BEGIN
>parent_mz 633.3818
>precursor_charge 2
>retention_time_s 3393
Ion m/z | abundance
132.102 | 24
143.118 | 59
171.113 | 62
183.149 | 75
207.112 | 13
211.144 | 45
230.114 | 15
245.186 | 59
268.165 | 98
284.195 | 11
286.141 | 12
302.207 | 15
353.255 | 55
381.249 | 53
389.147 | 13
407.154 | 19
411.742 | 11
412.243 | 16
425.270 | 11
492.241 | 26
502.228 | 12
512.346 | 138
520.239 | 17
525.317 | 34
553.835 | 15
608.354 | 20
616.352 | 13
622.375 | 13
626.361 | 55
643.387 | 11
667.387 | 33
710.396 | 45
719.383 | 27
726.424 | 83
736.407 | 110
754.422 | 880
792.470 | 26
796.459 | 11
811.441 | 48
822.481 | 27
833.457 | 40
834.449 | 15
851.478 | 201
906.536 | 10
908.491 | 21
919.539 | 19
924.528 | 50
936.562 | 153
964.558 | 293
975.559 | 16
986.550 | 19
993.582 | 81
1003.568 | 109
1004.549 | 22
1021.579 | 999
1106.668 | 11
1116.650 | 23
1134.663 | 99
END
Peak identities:
| m/z | ion |
|---|---|
| 132.102 | y1 |
| 245.186 | y2 |
| 302.207 | y3 |
| 512.346 | y5 |
| 525.317 | b5 |
| 626.361 | b6 |
| 754.422 | b7 |
| 851.478 | b8 |
| 964.558 | b9 |
| 1021.579 | b10 |
| 1134.663 | b11 |
| 284.195 | y3-H2O |
| 608.354 | b6-H2O |
| 736.407 | b7-H2O |
| 833.457 | b8-H2O |
| 834.449 | b8-NH3 |
| 1003.568 | b10-H2O |
| 1004.549 | b10-NH3 |
| 1116.650 | b11-H2O |
| 726.424 | a7 |
| 936.562 | a9 |
| 993.582 | a10 |
| 1106.668 | a11 |
| 143.118 | internal LG-CO |
| 171.113 | internal LG |
| 183.149 | internal PL-CO |
| 211.144 | internal PL |
| 230.114 | internal TQ |
| 268.165 | internal PLG |
| 381.249 | internal PLGL |
| 667.387 | internal PRALTQ |
Peptide call: SPRALTQPLGLL [0.99]
Modified residues: none
Elemental formula: C57H100N16O16
Monoisotopic mass: 1264.7503 Da
Explained intensity: 87%
Backbone bonds with an ion: 7 of 11
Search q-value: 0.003
Species: Homo sapiens
Order not shown by the fragments: S1-L5

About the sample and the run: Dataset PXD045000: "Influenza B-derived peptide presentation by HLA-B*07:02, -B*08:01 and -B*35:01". The specimen is from Homo sapiens. Experimental condition: strain: C1R.B*07:02; material: B-lymphoblastoid cells; genotype: transfected with HLA-B*07:02; treatment: uninfected; extract: HLA class I peptides immunopurified with W6/32 antibody; fraction: pool 9. Take into account that no protease digestion was applied to these peptides. Acquisition instrument: Q Exactive.